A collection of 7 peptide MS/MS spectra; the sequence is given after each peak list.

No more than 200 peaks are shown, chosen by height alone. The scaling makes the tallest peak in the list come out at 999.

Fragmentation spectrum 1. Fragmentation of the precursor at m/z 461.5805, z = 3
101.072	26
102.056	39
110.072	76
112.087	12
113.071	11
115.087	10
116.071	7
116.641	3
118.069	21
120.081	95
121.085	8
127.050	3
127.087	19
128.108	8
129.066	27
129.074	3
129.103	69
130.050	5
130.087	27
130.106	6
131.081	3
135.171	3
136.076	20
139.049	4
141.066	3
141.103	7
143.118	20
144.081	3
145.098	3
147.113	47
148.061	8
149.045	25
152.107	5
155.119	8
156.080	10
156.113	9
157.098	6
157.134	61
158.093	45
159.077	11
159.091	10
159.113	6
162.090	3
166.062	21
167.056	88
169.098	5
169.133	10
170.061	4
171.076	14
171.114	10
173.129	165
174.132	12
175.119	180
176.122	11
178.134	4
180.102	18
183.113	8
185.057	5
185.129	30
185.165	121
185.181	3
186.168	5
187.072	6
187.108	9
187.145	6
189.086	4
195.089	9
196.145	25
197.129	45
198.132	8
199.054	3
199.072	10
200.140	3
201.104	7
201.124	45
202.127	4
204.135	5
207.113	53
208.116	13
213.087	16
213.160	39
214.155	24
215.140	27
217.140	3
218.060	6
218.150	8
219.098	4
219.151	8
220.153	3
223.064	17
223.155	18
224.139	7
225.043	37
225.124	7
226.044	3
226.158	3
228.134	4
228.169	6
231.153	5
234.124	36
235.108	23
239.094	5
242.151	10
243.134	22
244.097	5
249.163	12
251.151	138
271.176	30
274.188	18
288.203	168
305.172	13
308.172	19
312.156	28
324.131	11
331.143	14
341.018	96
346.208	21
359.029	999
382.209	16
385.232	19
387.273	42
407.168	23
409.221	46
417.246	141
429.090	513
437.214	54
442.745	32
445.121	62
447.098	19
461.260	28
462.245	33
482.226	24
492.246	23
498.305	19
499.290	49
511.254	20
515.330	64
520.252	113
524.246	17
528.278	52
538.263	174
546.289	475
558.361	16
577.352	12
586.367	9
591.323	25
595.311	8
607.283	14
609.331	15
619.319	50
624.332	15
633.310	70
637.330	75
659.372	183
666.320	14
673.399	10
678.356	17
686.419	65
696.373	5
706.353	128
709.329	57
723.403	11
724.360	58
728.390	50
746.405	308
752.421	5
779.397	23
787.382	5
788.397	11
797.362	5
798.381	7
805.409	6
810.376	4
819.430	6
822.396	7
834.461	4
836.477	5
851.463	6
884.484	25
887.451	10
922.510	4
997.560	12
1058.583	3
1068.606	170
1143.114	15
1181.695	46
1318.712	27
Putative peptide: LHGETVSLEELR
Conf.: 99%
Calculated monoisotopic mass: 1381.7201 Da
Bond coverage: 10 of 11
Species: Enterobacter cloacae
Neutral mass: 1381.720 Da
Ion assignments:
ion	m/z
imm. E	102.06
imm. H	110.07
imm. R-NH3	112.09
y1-NH3+	158.09
y1+	175.12
y1+ 13C	176.12
a2+	223.16
b2+	251.15
y2-NH3+	271.18
y2+	288.20
b3+	308.17
internal-HGE	324.13
a4+	409.22
y3+	417.25
b4+	437.21
b5-H2O+	520.25
y4-H2O+	528.28
b5+	538.26
y4+	546.29
a6+	609.33
b6-H2O+	619.32
b6+	637.33
y5+	659.37
a7+	696.37
b7-H2O+	706.35
b7+	724.36
y6-H2O+	728.39
y6+	746.41
b8-H2O+	819.43

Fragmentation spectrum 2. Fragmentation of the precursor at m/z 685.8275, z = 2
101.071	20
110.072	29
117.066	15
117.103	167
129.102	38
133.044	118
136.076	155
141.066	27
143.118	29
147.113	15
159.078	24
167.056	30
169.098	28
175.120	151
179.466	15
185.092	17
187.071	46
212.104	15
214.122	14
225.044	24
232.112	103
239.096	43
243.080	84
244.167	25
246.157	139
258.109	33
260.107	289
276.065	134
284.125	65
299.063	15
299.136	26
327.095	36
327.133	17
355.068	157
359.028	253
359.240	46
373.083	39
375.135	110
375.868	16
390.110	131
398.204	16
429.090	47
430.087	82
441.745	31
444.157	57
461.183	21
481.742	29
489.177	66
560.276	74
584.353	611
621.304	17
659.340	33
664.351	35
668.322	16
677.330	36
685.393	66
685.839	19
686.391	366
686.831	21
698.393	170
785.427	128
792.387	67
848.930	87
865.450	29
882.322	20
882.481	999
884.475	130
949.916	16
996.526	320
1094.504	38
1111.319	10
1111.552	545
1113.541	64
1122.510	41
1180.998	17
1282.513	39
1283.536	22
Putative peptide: VC(+57.02)DNPSNPQLAR
Conf.: 99%
Calculated monoisotopic mass: 1369.6408 Da
Bond coverage: 9 of 11
Neutral mass: 1369.640 Da
Ion assignments:
ion	m/z
imm. Q	101.07
imm. C(cam)	133.04
y1+	175.12
internal-PS	185.09
internal-NP	212.10
a2+	232.11
y2+	246.16
b2+	260.11
internal-C(+57.02)D	276.07
internal-NPS	299.14
internal-DNP	327.13
y3+	359.24
b3+	375.14
internal-C(+57.02)DN	390.11
y8++	441.75
a4+	461.18
b4+	489.18
y5+	584.35
y6+	698.39
y7+	785.43
y8-NH3+	865.45
y8+	882.48
y9+	996.53
y10+	1111.55

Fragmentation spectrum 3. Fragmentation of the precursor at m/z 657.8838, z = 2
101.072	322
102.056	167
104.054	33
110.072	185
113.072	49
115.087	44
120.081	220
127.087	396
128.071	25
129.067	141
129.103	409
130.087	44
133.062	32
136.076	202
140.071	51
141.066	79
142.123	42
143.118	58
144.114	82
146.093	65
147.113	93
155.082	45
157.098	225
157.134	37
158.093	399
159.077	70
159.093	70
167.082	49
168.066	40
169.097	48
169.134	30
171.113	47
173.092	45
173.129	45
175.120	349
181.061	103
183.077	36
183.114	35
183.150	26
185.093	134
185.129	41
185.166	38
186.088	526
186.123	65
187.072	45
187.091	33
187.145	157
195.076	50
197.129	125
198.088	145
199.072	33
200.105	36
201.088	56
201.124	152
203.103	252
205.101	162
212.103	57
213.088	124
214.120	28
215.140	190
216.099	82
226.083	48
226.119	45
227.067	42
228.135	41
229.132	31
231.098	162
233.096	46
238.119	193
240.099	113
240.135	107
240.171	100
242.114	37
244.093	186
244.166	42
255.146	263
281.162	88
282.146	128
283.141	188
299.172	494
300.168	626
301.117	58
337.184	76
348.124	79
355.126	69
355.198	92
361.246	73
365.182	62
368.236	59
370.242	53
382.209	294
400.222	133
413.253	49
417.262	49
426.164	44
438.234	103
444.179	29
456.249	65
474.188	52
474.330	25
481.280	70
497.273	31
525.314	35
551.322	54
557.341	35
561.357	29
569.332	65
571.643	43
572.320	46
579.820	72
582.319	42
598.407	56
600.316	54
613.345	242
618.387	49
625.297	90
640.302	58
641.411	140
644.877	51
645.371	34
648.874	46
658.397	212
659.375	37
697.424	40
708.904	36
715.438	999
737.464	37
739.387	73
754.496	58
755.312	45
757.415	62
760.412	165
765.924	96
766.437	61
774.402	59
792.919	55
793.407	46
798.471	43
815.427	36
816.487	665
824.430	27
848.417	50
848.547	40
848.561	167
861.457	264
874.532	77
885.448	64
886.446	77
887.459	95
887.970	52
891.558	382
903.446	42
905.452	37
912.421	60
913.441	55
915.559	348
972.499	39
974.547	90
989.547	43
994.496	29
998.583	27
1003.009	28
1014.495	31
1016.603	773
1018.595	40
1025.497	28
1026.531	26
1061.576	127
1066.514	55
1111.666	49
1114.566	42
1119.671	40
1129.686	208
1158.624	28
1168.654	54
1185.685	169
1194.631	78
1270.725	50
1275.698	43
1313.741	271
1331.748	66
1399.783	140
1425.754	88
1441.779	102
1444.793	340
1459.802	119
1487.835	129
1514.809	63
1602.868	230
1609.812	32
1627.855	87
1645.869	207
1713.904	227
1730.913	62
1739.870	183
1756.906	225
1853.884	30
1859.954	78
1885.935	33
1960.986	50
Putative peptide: NALTVTPGSLTLK
Conf.: 99%
Calculated monoisotopic mass: 1313.7555 Da
Bond coverage: 9 of 12
Species: Enterobacter cloacae
Neutral mass: 1313.753 Da
Ion assignments:
ion	m/z
y1-H2O+	129.10
y1-NH3+	130.09
y1+	147.11
a2+	158.09
b2+	186.09
b2+ 13C	187.09
internal-PGS	242.11
b3-H2O+	281.16
b3-NH3+	282.15
b3+	299.17
internal-VTPG	355.20
y3+	361.25
b4-H2O+	382.21
b4+	400.22
internal-PGSLT	456.25
y4+	474.33
b5-H2O+	481.28
internal-PGSLTL	569.33
y6+	618.39
y7-H2O+	697.42
y7+	715.44
y8-H2O+	798.47
y8+	816.49
y9+	915.56
y10-H2O+	998.58
y10+	1016.60
y11-H2O+	1111.67
y11+	1129.69
b12+	1168.65

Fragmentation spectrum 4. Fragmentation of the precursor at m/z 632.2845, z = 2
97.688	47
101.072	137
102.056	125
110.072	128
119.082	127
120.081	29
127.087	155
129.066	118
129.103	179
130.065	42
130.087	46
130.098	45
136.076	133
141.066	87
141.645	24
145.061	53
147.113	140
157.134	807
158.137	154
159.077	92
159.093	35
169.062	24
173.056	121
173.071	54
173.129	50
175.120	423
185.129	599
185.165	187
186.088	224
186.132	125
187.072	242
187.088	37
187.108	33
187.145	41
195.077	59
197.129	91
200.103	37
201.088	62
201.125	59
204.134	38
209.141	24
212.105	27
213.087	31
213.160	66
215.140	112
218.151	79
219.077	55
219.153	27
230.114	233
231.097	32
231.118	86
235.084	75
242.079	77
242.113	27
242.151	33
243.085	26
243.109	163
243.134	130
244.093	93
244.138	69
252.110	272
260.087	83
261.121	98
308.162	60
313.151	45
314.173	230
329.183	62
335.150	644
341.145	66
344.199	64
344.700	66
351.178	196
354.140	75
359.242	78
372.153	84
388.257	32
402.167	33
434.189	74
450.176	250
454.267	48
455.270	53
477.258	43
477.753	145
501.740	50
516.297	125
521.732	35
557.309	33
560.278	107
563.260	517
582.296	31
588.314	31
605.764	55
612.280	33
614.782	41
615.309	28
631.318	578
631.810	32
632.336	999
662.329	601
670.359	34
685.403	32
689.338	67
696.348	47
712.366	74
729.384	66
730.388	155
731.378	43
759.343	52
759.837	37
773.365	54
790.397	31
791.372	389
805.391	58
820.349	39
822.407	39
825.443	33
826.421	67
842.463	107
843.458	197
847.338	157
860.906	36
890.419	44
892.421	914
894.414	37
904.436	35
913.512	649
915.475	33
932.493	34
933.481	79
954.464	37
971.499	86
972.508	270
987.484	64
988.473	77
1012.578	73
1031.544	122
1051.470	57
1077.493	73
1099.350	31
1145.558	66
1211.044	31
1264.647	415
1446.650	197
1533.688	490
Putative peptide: ADGQTEVLDC(+57.02)R
Conf.: 99%
Calculated monoisotopic mass: 1262.5561 Da
Bond coverage: 9 of 10
Species: Enterobacter cloacae
Neutral mass: 1262.554 Da
Ion assignments:
ion	m/z
imm. Q	101.07
imm. E	102.06
a2+	159.08
b2-H2O+	169.06
y1+	175.12
b2+	187.07
b3+	244.09
y2+	335.15
b4-H2O+	354.14
b4+	372.15
y3+	450.18
y8-H2O++	501.74
y4+	563.26
y5+	662.33
y6-H2O+	773.37
y6+	791.37
y7+	892.42
y9+	1077.49

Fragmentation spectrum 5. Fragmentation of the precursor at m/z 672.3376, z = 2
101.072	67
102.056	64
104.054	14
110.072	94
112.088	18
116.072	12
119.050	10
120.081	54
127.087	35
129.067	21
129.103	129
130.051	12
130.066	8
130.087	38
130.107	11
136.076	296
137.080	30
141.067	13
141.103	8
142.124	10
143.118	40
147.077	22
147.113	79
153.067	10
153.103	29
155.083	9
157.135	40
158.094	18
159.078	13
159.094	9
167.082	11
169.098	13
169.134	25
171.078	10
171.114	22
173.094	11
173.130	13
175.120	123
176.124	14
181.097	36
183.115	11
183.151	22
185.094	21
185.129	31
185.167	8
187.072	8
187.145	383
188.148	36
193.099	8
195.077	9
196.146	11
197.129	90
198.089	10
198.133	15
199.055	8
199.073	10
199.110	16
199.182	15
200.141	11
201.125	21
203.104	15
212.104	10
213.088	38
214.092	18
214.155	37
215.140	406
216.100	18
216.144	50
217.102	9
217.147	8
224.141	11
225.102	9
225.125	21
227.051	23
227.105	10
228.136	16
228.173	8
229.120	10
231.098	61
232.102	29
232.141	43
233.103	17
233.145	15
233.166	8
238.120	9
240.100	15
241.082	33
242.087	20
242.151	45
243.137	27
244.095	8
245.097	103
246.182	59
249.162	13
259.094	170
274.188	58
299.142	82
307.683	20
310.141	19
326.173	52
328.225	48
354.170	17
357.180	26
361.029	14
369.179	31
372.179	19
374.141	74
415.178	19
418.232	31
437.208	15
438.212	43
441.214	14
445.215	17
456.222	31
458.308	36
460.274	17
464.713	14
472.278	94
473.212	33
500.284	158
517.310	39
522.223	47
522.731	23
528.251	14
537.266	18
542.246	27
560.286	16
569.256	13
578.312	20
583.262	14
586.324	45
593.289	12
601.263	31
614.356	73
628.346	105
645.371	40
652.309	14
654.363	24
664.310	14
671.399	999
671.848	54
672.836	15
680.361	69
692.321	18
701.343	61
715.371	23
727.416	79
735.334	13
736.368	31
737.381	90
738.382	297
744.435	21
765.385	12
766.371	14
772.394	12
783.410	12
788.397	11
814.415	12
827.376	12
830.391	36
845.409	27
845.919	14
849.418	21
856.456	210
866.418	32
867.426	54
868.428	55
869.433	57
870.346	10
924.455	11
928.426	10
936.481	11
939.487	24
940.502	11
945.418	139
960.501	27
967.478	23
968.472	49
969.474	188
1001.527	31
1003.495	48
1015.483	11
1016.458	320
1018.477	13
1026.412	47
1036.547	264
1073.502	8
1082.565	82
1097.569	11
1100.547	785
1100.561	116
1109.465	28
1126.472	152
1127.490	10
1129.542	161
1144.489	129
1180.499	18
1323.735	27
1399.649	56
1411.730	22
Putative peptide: TLIADEDNPDLK
Conf.: 99%
Calculated monoisotopic mass: 1342.6616 Da
Bond coverage: 8 of 11
Species: Enterobacter cloacae
Neutral mass: 1342.661 Da
Ion assignments:
ion	m/z
imm. E	102.06
y1-H2O+	129.10
y1-NH3+	130.09
y1+	147.11
a2+	187.15
a2+ 13C	188.15
b2-H2O+	197.13
b2-H2O+ 13C	198.13
b2+	215.14
b2+ 13C	216.14
b2+ 13C2	217.15
internal-PDL	326.17
b3+	328.23
y4+	472.28
y8++	473.21
y5+	586.32
y6+	701.34
y7+	830.39
y8+	945.42
y9+	1016.46
y10+	1129.54

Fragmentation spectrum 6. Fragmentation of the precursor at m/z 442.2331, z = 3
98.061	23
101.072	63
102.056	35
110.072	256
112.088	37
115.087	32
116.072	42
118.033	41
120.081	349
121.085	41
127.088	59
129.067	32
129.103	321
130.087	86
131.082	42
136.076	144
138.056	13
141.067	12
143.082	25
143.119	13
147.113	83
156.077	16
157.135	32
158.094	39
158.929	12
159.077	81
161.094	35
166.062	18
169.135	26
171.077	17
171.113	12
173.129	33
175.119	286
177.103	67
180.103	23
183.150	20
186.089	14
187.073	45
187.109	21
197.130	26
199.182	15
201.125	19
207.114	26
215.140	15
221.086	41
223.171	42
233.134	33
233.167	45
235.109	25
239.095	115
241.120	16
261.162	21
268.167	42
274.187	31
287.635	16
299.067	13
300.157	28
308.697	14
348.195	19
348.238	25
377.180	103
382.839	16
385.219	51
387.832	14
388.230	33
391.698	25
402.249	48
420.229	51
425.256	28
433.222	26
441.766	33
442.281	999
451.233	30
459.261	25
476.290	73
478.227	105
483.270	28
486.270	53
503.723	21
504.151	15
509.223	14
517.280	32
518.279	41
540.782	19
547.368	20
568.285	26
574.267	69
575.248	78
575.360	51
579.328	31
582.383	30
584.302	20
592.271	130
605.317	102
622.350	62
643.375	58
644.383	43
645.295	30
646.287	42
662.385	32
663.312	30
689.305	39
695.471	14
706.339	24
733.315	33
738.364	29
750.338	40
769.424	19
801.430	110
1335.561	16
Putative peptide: KLSFVSANTSDR
Conf.: 99%
Calculated monoisotopic mass: 1323.6783 Da
Bond coverage: 8 of 11
Species: Enterobacter cloacae
Neutral mass: 1323.677 Da
Ion assignments:
ion	m/z
imm. R-NH3	112.09
imm. F	120.08
imm. F 13C	121.09
y1-NH3+	158.09
y1+	175.12
y5-H2O++	287.64
internal-LSF	348.20
y3+	377.18
b4-NH3+	459.26
b4+	476.29
y4+	478.23
b10++	518.28
y5-H2O+	574.27
y5-NH3+	575.25
b5+	575.36
y5+	592.27
y6-H2O+	645.30
y6-NH3+	646.29
b6+	662.39
y6+	663.31
y7-NH3+	733.32
y7+	750.34

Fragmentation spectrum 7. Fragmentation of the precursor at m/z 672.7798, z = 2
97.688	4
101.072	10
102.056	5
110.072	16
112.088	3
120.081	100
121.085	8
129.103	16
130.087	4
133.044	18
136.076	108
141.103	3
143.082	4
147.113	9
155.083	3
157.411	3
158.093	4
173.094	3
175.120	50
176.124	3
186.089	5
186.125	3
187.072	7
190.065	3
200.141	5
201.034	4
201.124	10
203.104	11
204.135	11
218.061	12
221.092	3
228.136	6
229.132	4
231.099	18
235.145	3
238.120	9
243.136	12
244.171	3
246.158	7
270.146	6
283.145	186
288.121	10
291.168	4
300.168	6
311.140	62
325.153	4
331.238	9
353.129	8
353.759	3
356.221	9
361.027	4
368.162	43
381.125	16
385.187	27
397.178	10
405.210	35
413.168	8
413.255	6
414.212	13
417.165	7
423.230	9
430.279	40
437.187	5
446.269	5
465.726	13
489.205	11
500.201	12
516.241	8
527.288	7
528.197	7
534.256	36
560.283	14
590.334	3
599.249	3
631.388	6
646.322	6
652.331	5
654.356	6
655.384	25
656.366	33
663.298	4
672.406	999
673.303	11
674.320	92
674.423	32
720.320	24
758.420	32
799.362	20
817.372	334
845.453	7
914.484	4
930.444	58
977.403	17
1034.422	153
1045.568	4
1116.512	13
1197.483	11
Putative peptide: FYGC(+57.02)PGEEGGSGK
Conf.: 99%
Calculated monoisotopic mass: 1343.5452 Da
Bond coverage: 11 of 12
Neutral mass: 1343.545 Da
Ion assignments:
ion	m/z
imm. E	102.06
imm. F	120.08
imm. F 13C	121.09
y1-H2O+	129.10
y1-NH3+	130.09
imm. C(cam)	133.04
imm. Y	136.08
y1+	147.11
internal-PG	155.08
y2-H2O+	186.13
internal-GE	187.07
internal-GC(+57.02)-CO	190.07
y2+	204.14
internal-GC(+57.02)	218.06
internal-YG	221.09
a2+	283.15
y3+	291.17
b2+	311.14
b3+	368.16
internal-YGC(+57.02)	381.13
y5+	405.21
internal-PGEE	413.17
y10++	489.21
a4+	500.20
y6-H2O+	516.24
b4+	528.20
y6+	534.26
y12++	599.25
y7+	663.30
y8+	720.32
y9-H2O+	799.36
y9+	817.37
y10+	977.40
y11+	1034.42
y12+	1197.48

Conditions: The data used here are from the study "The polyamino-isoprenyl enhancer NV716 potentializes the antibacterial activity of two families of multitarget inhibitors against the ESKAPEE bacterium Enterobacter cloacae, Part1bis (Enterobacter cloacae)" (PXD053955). Sample organism: Enterobacter cloacae. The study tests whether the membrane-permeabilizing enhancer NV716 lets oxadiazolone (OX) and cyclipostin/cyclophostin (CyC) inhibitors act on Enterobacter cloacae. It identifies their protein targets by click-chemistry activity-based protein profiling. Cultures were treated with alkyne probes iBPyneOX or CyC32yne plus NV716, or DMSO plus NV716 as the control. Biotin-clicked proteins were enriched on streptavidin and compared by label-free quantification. Cleavage enzyme: trypsin. Instrument used: Q Exactive Plus. The peak lists were processed by MaxQuant, which moves fragments of known charge to their 1+ m/z.